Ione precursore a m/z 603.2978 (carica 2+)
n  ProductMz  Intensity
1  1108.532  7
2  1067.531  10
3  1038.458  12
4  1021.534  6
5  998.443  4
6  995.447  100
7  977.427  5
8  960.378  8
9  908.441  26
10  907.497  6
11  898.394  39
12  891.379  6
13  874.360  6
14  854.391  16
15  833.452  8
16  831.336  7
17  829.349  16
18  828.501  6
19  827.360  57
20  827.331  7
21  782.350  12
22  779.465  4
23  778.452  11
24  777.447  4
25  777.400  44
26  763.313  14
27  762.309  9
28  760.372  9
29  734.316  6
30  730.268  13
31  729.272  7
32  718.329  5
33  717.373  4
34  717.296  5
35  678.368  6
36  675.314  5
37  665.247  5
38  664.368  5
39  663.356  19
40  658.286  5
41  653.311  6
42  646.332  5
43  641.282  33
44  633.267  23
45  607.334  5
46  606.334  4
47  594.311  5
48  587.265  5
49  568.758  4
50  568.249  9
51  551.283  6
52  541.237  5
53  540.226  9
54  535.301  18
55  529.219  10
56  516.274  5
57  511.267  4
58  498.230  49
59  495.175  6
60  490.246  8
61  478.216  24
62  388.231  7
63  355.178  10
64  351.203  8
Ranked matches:
- PLPAWYDESK | 0.99
Mods: none; Share of listed intensity explained: 45%; Backbone bonds with an ion: 6 of 9; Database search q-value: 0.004; Neutral mass: 1204.581 Da; Residues the ladder does not order: D7-K10
Marked peaks:
478.216 y4
641.282 y5
827.360 y6
898.394 y7
995.447 y8
498.230 y8²⁺
1108.532 y9
977.427 y8-H2O
355.178 int PAW
495.175 int YDES
633.267 int PAWYD
762.309 int PAWYDE

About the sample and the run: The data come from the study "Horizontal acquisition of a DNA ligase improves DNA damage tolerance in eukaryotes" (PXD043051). Sample organism: Adineta vaga. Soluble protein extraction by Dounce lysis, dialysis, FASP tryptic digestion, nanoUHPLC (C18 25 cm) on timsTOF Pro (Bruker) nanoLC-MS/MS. The sample: material: whole animal soluble protein extract. The proteins were cleaved with trypsin. The spectra were recorded on timsTOF Pro.